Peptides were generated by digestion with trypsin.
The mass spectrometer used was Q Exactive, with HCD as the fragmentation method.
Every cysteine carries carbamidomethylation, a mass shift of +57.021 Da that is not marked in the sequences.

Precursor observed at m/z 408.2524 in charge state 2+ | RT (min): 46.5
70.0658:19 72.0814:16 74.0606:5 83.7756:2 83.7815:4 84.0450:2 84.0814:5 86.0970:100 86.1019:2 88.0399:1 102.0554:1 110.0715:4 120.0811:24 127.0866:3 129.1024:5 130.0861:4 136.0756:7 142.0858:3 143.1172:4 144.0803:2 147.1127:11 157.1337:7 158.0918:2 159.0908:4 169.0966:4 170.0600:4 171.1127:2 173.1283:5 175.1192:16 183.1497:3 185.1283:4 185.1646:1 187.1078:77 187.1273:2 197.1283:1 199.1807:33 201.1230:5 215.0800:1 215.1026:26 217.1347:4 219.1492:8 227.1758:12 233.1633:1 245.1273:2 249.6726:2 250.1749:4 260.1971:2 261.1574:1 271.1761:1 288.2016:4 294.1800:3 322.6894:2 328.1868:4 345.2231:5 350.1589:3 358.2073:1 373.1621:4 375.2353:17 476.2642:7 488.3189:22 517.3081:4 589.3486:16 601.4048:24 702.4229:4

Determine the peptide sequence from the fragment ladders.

Taking the precursor at m/z 408.2524 with its charge of 2+, we get a neutral mass of 814.490 Da.

y-ion series, C-terminus onward, starting at 19.018 (water plus a proton):
y1 175.1192: +156.1014 = R
y2 288.2016: +113.0824 = L/I
y3 375.2353: +87.0337 = S
y4 488.3189: +113.0836 = L/I
y5 601.4048: +113.0859 = L/I
The gap from the last y ion to the whole peptide (MH+) is 214.09, which corresponds to tentatively D + V, order unknown

b fragments, read from the N-terminus, starting with one proton (1.007):
b2 215.1026: +214.0953 = tentatively D + V, order unknown
b3 328.1868: +113.0842 = L/I

Together the steps give <214.0953>LLSLR, with each open stretch written as its mass. Leu and Ile weigh the same, so both are written L.

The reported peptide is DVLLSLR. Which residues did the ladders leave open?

214.0953 Da is DV, whose residues add up to 214.095.
Whole peptide: calculated 814.491 Da, measured 814.490.

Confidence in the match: strong, 95%
Peak labels: imm. V 72.0814; imm. L/I 86.0970; a1 88.0399; y1-NH3 158.0918; int. LS-CO 173.1283; y1 175.1192; a2 187.1078; int. LL-CO 199.1807; int. LS 201.1230; b2 215.1026; int. LL 227.1758; y2-NH3 271.1761; y2 288.2016; b3 328.1868; y3-NH3 358.2073; y3 375.2353; y4 488.3189; y5 601.4048